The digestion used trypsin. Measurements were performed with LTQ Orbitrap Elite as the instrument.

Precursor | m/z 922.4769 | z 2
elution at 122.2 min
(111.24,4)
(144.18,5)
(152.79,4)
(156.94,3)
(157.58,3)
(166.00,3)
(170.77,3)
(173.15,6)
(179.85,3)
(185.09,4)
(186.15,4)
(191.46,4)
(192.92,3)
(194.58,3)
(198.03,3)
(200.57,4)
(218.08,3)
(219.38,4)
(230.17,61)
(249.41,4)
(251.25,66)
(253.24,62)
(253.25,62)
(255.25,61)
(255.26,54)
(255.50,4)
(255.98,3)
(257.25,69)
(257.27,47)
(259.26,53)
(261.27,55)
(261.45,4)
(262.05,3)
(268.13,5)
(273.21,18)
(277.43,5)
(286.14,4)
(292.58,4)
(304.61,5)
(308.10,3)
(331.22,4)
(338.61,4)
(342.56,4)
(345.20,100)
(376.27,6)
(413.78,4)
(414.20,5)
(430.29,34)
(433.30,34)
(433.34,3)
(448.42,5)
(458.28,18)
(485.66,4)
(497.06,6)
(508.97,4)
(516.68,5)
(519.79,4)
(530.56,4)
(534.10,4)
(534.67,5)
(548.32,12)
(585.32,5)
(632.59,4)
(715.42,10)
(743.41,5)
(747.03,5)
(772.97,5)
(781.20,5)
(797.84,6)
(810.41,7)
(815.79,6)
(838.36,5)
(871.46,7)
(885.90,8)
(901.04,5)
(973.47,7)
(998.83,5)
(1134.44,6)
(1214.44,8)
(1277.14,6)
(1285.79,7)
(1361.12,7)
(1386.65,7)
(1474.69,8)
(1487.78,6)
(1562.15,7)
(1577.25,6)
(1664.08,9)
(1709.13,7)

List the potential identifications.
(tmt)-DLPSTQYFDDGK(tmt)
Estimated probability: 99%
Alternatives: none close

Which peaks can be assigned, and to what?
b1+ at 345.20; intact tag at 230.17; y2+ at 433.30; a2+ at 430.29; b2+ at 458.28; y3+ at 548.32; a5+ at 715.42; y6+ at 973.47; y5+ at 810.41; b6+ at 871.46; y1+ at 376.27; int PST-H2O at 268.13; b5+ at 743.41; int PSTQ at 414.20; int PST at 286.14

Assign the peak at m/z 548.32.
The peak at m/z 548.32 is y3+: the last 3 residues (DGK), charge 1+.